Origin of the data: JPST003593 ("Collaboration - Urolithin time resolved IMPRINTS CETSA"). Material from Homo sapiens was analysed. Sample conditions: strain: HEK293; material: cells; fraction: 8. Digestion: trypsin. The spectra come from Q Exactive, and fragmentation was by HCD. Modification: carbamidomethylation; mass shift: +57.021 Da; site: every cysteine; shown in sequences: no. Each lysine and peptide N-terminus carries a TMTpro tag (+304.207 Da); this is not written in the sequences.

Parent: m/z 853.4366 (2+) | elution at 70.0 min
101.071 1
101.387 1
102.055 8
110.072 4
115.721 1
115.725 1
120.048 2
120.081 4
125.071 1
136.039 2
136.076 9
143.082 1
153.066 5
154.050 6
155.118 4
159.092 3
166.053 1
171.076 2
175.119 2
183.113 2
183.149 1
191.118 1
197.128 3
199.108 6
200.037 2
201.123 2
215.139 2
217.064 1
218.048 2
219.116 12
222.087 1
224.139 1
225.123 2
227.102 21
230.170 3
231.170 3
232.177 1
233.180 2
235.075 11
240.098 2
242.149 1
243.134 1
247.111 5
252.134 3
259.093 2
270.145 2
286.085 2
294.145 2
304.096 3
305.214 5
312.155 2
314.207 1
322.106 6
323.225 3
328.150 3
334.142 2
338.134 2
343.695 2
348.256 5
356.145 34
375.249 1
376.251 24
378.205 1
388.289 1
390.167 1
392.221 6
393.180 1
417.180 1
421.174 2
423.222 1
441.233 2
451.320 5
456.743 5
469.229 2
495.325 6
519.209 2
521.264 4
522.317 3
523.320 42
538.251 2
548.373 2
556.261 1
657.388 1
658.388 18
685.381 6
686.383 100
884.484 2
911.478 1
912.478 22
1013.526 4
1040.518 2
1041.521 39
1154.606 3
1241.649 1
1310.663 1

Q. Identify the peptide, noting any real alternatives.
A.
#1 AFYPEEISSM[+15.9949]VL	almost certain

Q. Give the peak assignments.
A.
m/z 231.170: y2
m/z 378.205: y3
m/z 376.251: b1
m/z 523.320: b2
m/z 686.383: b3
m/z 912.478: b5
m/z 1041.521: b6
m/z 1154.606: b7
m/z 314.207: y3-CH4SO
m/z 1310.663: b9-H2O
m/z 348.256: a1
m/z 495.325: a2
m/z 658.388: a3
m/z 884.484: a5
m/z 1013.526: a6
m/z 183.113: internal IS-H2O
m/z 199.108: internal PE-CO
m/z 201.123: internal IS
m/z 215.139: internal EI-CO
m/z 217.064: internal SM[+15.9949]-H2O
m/z 219.116: internal M[+15.9949]V-CO
m/z 225.123: internal EI-H2O
m/z 227.102: internal PE
m/z 235.075: internal SM[+15.9949]
m/z 243.134: internal EI
m/z 247.111: internal M[+15.9949]V
m/z 259.093: internal EE
m/z 304.096: internal SSM[+15.9949]-H2O
m/z 322.106: internal SSM[+15.9949]
m/z 334.142: internal SM[+15.9949]V
m/z 338.134: internal PEE-H2O
m/z 356.145: internal PEE
m/z 390.167: internal YPE
m/z 421.174: internal SSM[+15.9949]V
m/z 469.229: internal PEEI
m/z 519.209: internal YPEE
m/z 556.261: internal PEEIS
m/z 102.055: immonium E
m/z 120.081: immonium F
m/z 136.076: immonium Y
m/z 305.214: tag ion

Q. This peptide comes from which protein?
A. Heat shock 70 kDa protein 1-like (HSPA1L, P34931), residues 115 to 126 (not unique: other genes encoding it, 1).

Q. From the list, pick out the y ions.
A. y2 and y3.

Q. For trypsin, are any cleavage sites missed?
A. No missed sites.

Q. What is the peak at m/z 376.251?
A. m/z 376.251 is identified as b1, representing the first residue (A), charge 1+.